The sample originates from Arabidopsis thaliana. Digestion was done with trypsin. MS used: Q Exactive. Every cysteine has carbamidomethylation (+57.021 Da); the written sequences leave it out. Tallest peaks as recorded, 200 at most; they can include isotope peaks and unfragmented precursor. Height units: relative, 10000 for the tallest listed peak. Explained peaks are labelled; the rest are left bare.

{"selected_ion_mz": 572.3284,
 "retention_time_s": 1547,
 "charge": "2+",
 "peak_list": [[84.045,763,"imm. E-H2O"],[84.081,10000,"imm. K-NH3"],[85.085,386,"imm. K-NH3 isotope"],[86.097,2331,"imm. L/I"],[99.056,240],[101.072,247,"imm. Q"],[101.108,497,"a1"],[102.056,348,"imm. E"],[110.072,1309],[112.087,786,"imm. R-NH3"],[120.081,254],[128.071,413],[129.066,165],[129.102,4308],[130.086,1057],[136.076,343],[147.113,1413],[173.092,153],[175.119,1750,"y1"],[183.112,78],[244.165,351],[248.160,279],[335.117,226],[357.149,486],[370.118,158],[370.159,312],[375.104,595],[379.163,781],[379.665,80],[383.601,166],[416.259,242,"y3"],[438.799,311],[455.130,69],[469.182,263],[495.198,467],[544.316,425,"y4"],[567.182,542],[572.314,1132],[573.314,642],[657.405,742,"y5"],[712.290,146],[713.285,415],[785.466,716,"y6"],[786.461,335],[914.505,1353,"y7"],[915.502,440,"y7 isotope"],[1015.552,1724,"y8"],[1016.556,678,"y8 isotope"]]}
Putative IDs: {"KTEQLQQIR": "99%"}
Molecular formula: C48H86N16O16 | Theoretical neutral mass: 1142.6408 Da | Intensity explained: 57% | Cleavages seen: 7 of 8 | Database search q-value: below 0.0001 | Precursor neutral mass: 1142.642 Da